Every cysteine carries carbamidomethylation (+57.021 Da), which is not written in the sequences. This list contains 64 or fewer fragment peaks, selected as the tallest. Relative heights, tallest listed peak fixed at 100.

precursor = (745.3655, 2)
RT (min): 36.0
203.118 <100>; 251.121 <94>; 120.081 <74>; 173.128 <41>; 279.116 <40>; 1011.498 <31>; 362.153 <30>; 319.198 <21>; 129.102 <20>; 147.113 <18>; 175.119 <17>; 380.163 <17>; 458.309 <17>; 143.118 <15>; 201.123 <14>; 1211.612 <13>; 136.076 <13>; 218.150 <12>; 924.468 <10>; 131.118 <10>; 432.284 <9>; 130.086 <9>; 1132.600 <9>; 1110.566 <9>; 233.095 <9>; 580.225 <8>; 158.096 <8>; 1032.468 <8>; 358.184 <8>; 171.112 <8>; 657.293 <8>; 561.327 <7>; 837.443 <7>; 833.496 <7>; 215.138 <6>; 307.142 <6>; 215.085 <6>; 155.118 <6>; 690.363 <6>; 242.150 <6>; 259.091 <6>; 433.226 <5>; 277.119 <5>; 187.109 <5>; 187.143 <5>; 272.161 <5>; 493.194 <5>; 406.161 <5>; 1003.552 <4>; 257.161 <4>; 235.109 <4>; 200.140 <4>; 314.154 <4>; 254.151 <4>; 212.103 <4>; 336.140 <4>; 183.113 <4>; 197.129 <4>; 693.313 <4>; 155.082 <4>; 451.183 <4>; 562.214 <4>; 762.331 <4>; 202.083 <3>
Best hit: FMTVSSFEEITAK (99%)
Modifications: none; Chemical formula: C67H104N14O22S; Calculated mass: 1488.7170 Da; Mass error: -0.4 ppm; Matched intensity: 59%; Bonds covered: 11 of 12; Neutral mass: 1488.716 Da; Order not shown by the fragments: F1-M2
Annotated peaks: 120.08 [immonium F] | 129.10 [y(1)-H2O+] | 130.09 [y(1)-NH3+] | 147.11 [y(1)+] | 187.11 [internal VS] | 187.14 [internal IT-CO] | 197.13 [internal IT-H2O] | 200.14 [y(2)-H2O+] | 201.12 [y(2)-NH3+] | 215.09 [internal MT-H2O] | 215.14 [internal IT] | 218.15 [y(2)+] | 233.10 [internal MT] | 235.11 [internal SF] | 251.12 [a(2)+] | 259.09 [internal EE] | 277.12 [internal FE] | 279.12 [b(2)+] | 319.20 [y(3)+] | 362.15 [b(3)-H2O+] | 380.16 [b(3)+] | 406.16 [internal FEE] | 432.28 [y(4)+] | 451.18 [internal SSFE] | 493.19 [internal SFEE] | 561.33 [y(5)+] | 690.36 [y(6)+] | 837.44 [y(7)+] | 924.47 [y(8)+] | 1011.50 [y(9)+] | 1110.57 [y(10)+] | 1211.61 [y(11)+]

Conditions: Proteins were digested with trypsin. Mass spectrometer: Q Exactive HF. Fragmentation method: HCD.